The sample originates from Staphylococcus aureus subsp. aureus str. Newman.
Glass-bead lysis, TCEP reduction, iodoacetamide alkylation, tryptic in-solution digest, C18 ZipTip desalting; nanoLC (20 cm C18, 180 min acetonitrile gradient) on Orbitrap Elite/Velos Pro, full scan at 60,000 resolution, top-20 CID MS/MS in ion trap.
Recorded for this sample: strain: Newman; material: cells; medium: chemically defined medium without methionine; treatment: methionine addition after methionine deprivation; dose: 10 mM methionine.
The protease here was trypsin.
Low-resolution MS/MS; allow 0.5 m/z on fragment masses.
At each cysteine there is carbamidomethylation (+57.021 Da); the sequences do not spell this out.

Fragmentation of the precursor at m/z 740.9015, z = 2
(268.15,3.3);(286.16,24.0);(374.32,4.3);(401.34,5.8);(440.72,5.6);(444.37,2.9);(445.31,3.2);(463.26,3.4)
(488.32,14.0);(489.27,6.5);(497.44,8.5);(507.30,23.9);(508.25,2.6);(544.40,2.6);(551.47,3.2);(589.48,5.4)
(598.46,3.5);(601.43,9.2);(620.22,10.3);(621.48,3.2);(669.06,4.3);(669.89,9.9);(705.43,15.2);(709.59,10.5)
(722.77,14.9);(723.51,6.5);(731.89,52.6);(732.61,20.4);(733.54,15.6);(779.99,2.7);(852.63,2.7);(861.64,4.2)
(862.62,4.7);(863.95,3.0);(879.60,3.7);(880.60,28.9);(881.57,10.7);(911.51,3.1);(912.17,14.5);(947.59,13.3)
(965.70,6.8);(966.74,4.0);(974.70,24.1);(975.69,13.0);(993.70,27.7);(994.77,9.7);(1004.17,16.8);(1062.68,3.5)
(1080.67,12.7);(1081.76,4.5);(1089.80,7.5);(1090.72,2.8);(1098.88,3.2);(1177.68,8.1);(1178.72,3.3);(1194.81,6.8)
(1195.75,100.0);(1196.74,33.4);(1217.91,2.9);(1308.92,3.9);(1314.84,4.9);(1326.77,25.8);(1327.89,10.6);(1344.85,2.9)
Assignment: R[+10.0083]PQDLIFLSDMK[+8.0142] (confidence 99%)
Modifications: a heavy SILAC label on R1 and a heavy SILAC label on K12; Formula: C53[13C]12H107N11[15N]6O19S; Theoretical neutral mass: 1479.7875 Da; Share of listed intensity explained: 68%; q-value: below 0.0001; Species: Staphylococcus aureus; Residues whose order the peaks leave open: P2-Q3
Explained peaks: y2-H2O = 268.15; y2 = 286.16; b3-H2O = 374.32; y3 = 401.34; y4 = 488.32; b8++ = 497.44; b4 = 507.30; b4 M+1 = 508.25; y5 = 601.43; precursor-H2O++ = 731.89; b6 = 733.54; a7 = 852.63; y7 = 861.64; b7-H2O = 862.62; b7 = 880.60; b7 M+1 = 881.57; a8 = 965.70; y8 = 974.70; b8 = 993.70; b8 M+1 = 994.77; b9-H2O = 1062.68; b9 = 1080.67; b9 M+1 = 1081.76; y9 = 1089.80; y9 M+1 = 1090.72; b10-H2O = 1177.68; b10 = 1195.75; b10 M+1 = 1196.74; y11 = 1314.84; b11 = 1326.77; b11 M+1 = 1327.89